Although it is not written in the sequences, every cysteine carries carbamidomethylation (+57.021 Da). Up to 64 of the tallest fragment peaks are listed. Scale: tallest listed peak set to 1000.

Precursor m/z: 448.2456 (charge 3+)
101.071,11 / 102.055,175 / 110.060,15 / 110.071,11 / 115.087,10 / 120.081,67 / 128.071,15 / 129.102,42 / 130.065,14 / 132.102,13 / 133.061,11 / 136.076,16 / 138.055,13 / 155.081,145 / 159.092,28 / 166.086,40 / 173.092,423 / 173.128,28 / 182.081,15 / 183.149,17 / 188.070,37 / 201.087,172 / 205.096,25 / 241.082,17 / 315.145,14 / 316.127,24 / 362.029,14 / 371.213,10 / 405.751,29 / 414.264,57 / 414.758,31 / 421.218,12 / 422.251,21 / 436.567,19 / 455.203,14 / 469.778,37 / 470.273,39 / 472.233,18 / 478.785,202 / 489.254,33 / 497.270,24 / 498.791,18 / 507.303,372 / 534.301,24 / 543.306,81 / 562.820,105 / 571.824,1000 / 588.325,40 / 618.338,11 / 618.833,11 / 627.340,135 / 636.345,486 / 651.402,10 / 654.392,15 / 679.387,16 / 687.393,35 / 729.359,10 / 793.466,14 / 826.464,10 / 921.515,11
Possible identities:
  AEEGLRVVRQW (99%)
Modifications: none
Calculated monoisotopic mass: 1341.7153 Da
Precursor mass error: -0.3 ppm
Intensity explained: 72%
Backbone bonds with an ion: 8 of 10
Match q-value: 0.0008
Neutral mass: 1341.715 Da
Specificity: one end was not made by the enzyme
Order not shown by the fragments: G4-L5, R9-Q10
Peak labels: imm. Q 101.071; imm. E 102.055; imm. W 159.092; a2+ 173.092; b2+ 201.087; y1+ 205.096; y2-H2O+ 315.145; y2-NH3+ 316.127; y6++ 422.251; y3-NH3+ 472.233; y3+ 489.254; y8-NH3++ 498.791; y8++ 507.303; y9-H2O++ 562.820; y9++ 571.824; y4+ 588.325; y10-H2O++ 627.340; y10++ 636.345; y5+ 687.393; y6-NH3+ 826.464

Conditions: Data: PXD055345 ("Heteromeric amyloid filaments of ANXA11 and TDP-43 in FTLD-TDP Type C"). The sample derives from Homo sapiens. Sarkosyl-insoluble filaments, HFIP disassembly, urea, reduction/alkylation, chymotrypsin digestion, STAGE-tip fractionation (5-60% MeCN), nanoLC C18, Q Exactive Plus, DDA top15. The proteins had been digested by chymotrypsin. Recorded with HCD fragmentation (instrument: Q Exactive Plus).